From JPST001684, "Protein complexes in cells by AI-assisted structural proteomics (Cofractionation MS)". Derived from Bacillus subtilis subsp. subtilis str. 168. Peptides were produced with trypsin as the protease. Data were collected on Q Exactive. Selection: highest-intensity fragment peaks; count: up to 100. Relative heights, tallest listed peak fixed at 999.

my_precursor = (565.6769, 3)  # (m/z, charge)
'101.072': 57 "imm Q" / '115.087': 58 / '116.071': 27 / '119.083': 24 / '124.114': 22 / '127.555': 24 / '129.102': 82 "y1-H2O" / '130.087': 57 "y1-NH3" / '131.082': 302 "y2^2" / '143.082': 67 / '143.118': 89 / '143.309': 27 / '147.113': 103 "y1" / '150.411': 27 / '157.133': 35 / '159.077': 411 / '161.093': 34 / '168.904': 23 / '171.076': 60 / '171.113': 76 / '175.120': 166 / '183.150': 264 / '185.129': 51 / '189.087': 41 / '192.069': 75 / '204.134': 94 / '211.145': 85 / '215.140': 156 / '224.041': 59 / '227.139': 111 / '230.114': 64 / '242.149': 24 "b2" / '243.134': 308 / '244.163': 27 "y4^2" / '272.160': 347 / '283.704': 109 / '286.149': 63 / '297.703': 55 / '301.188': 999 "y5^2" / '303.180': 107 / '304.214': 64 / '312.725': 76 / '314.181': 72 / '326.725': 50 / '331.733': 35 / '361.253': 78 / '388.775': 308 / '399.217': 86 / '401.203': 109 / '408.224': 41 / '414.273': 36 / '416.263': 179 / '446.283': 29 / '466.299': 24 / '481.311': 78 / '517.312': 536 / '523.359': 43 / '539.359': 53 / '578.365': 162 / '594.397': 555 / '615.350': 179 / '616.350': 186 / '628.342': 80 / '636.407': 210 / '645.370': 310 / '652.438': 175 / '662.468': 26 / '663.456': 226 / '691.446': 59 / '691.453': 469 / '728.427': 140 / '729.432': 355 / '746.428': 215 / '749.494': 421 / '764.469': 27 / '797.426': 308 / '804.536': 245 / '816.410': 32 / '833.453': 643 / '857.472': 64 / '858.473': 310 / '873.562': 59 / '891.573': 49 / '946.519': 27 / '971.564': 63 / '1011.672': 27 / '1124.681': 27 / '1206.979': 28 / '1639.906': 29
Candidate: LQGIAAKLGIENLLNK, fairly high, 90%
Molecular formula: C76H135N21O22; Share of listed intensity explained: 13%; Bonds covered: 5 of 15; Organism: Bacillus subtilis; Precursor neutral mass: 1694.009 Da; Order not fixed by the main ion series: L1-Q2, G3-E11